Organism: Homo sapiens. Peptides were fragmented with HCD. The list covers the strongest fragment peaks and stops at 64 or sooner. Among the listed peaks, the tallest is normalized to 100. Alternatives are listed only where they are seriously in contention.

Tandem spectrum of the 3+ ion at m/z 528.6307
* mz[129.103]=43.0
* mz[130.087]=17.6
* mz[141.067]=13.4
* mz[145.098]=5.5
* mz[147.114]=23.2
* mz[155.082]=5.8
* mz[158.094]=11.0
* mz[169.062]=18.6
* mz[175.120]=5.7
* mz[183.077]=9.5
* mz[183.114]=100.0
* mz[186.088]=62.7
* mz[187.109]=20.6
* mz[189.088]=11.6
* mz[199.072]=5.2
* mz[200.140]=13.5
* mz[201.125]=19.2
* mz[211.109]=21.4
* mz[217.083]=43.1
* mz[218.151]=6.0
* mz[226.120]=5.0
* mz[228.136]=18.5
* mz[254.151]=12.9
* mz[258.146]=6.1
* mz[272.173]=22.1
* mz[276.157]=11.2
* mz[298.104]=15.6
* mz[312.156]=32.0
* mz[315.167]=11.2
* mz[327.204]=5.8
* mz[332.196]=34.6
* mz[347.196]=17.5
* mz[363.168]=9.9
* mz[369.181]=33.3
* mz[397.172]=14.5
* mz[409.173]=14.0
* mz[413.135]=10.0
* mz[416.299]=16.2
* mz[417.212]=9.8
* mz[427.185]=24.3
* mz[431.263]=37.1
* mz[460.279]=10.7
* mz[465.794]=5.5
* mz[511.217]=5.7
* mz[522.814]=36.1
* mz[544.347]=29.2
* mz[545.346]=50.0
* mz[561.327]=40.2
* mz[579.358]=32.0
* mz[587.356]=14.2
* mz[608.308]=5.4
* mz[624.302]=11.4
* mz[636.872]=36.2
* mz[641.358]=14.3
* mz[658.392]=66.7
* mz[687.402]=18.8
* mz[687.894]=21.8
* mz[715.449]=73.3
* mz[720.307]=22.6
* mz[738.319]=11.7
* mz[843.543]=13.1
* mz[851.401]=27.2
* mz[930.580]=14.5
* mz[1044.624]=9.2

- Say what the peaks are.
  - y1-H2O, 129.10
- y1-NH3, 130.09
- y1, 147.11
- a2, 183.11
- y3-NH3++, 200.14
- b2, 211.11
- b3, 312.16
- int INS, 315.17
- b4-H2O, 409.17
- y3, 416.30
- b4, 427.19
- y8++, 465.79
- y9++, 522.81
- y4, 545.35
- y10++, 579.36
- y11++, 636.87
- y12++, 687.40
- y6, 715.45
- y7, 843.54
- y8, 930.58
- y9, 1044.62

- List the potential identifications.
  (-17.03)-QVTDINSKGLELRK
Certainty: 99%